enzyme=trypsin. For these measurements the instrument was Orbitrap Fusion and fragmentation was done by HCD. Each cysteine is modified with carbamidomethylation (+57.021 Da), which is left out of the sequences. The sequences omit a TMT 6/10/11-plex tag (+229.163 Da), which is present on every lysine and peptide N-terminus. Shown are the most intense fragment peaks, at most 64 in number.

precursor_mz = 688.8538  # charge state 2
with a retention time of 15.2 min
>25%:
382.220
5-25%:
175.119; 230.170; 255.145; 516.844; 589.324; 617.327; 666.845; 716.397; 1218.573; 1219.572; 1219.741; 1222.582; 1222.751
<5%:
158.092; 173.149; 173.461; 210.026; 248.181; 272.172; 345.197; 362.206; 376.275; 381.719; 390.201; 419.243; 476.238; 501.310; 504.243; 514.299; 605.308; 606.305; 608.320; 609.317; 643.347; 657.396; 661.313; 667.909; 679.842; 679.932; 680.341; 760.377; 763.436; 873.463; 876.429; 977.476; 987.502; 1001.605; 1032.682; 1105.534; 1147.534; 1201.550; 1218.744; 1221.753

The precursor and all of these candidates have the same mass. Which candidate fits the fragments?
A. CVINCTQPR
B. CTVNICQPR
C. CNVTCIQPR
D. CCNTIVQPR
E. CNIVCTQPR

Option: E; peptide: CNIVCTQPR.

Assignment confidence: 99%
Explained peaks: 175.12 [y1]; 272.17 [y2]; 661.31 [y5]; 760.38 [y6]; 873.46 [y7]; 987.50 [y8]; 390.20 [b1]; 504.24 [b2]; 617.33 [b3]; 716.40 [b4]; 876.43 [b5]; 977.48 [b6]; 1105.53 [b7]; 158.09 [y1-NH3]; 255.15 [y2-NH3]; 382.22 [y3-H2O]; 362.21 [a1]; 679.84 [prec-H2O++]; 680.34 [prec-NH3++]; 230.17 [tag ion]